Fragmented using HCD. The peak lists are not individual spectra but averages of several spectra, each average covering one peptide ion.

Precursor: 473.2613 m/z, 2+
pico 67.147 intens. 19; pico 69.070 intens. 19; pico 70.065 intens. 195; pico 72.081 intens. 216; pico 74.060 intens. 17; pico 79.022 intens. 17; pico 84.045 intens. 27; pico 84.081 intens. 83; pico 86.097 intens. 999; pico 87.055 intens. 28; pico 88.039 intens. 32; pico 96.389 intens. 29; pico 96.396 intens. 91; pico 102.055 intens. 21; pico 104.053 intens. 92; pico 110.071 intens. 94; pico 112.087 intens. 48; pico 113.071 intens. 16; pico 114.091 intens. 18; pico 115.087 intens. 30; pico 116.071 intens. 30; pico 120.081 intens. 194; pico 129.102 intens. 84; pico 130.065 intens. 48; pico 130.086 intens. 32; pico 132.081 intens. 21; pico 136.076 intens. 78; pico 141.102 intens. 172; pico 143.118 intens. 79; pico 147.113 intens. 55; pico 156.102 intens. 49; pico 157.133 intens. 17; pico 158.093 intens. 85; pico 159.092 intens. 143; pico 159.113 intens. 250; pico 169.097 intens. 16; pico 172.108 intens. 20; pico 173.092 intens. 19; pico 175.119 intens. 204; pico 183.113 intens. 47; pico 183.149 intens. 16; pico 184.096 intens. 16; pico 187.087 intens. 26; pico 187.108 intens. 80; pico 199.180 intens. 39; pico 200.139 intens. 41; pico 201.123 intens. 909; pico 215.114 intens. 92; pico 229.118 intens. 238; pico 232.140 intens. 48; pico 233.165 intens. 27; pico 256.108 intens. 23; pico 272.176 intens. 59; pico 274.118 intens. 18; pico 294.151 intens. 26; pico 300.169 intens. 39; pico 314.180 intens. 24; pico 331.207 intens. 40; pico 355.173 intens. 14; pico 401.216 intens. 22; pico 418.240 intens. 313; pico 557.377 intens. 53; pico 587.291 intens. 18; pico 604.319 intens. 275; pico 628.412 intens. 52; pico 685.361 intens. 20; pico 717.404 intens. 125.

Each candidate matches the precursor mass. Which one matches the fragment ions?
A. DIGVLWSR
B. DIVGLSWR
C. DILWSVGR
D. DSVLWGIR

Answer: C
b and y ions that find a matching peak: 3 for A, 3 for B, 7 for C and 1 for D.

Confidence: 0.99
Fragment ions: 86.097 -> immonium L/I, 201.123 -> a2, 418.240 -> y4, 604.319 -> y5, 159.113 -> int SV-CO, 229.118 -> b2, 72.081 -> immonium V, 175.119 -> y1, 159.092 -> immonium W, 717.404 -> y6, 215.114 -> y2-NH3, 158.093 -> y1-NH3, 187.108 -> int SV, 272.176 -> int LW-CO, 112.087 -> immonium R-NH3, 232.140 -> y2, 331.207 -> y3, 300.169 -> int LW, 88.039 -> a1, 294.151 -> y5-NH3++, 314.180 -> y3-NH3, 256.108 -> int WS-H2O, 401.216 -> y4-NH3, 587.291 -> y5-NH3, 274.118 -> int WS, 169.097 -> int SV-H2O